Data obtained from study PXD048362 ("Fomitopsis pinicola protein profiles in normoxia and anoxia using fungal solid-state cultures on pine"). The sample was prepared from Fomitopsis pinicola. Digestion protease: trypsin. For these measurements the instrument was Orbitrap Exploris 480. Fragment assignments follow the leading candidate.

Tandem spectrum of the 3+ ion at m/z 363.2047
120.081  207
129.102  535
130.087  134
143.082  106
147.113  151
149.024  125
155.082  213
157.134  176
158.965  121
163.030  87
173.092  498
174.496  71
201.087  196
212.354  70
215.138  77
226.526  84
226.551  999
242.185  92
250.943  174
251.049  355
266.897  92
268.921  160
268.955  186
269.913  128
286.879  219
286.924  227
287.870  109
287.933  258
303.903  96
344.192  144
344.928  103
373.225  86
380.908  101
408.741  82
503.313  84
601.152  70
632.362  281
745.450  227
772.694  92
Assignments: y1+ +K = 147.113 | y4+ +DLK = 503.313 | y5+ +E = 632.362 | y6+ +I = 745.450 | y6++ = 373.225 | y7++ +A = 408.741 | b2+ +AE = 201.087 | y1-H2O+ = 129.102 | y1-NH3+ = 130.087 | a2+ = 173.092
First choice: AEAAIEDLKK
Confidence: very high, 99%
Modifications: none
Chemical formula: C47H82N12O17
Mass error: +0.2 ppm
Intensity explained: 31%
Bonds covered: 6 of 9
Residues the ladder does not order: A1-E2, D7-K9